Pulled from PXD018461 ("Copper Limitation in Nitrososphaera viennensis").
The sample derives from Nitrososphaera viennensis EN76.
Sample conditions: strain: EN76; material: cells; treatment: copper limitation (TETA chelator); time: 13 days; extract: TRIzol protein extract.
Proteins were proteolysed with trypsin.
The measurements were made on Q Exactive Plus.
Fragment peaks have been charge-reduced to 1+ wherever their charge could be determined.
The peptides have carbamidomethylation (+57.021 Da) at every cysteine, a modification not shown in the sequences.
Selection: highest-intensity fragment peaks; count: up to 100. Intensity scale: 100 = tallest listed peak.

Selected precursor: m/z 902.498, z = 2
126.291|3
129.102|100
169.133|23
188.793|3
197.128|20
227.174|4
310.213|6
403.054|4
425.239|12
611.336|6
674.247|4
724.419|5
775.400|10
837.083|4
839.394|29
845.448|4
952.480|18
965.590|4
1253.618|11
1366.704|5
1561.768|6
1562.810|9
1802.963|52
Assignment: IKPVIDSVLPFSDM[Oxidation]VK
Certainty: 0.90
Also possible: -
Modified residues: oxidation on M14
Cleavages seen: 5 of 15
Species: Nitrososphaera viennensis
Neutral mass: 1802.981 Da
Interpreted peaks:
y1-H2O 129.102
y7 839.394
y8 952.480
internal-PVID 425.239
y11 1253.618
y7-CH4SO 775.400
y14 1562.810
internal-PVI 310.213
internal-PVIDSV 611.336
y12 1366.704
b9 965.590